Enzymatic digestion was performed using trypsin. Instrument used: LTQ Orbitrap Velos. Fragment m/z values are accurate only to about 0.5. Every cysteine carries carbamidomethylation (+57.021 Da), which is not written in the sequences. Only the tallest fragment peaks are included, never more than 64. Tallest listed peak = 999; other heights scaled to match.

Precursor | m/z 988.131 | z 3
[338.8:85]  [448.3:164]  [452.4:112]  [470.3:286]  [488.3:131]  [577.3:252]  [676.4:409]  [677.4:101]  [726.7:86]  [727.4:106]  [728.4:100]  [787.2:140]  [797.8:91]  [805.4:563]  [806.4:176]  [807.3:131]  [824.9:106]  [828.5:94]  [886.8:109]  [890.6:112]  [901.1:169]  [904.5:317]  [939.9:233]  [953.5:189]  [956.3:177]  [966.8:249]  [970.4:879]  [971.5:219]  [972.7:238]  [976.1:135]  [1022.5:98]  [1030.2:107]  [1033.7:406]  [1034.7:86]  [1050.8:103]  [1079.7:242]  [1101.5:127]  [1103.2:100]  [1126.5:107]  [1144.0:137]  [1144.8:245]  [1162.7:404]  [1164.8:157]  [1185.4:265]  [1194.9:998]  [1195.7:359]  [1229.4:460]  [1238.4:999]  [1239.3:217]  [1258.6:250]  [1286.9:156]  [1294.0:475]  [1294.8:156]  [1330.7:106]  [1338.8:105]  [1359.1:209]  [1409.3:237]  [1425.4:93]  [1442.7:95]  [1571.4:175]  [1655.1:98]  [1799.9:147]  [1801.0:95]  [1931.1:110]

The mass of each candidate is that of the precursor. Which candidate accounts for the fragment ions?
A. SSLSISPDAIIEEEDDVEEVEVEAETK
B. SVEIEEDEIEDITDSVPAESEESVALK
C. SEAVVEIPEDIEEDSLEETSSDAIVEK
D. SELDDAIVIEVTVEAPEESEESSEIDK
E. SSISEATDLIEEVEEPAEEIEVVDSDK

Chosen: A (SSLSISPDAIIEEEDDVEEVEVEAETK).

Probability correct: 0.99
Interpreted peaks: 448.3 y4, 577.3 y5, 676.4 y6, 338.8 y6^2, 805.4 y7, 904.5 y8, 1033.7 y9, 1162.7 y10, 939.9 y16^2, 1194.9 y21^2, 1238.4 y22^2, 488.3 b5, 901.1 b17^2, 1030.2 b19^2, 1144.0 b21^2, 1294.0 b24^2, 470.3 b5-18, 953.5 b10-18, 727.4 b14-18^2, 1079.7 b20^2 or y19-18^2, 677.4 y6 13C, 806.4 y7 13C, 1034.7 y9 13C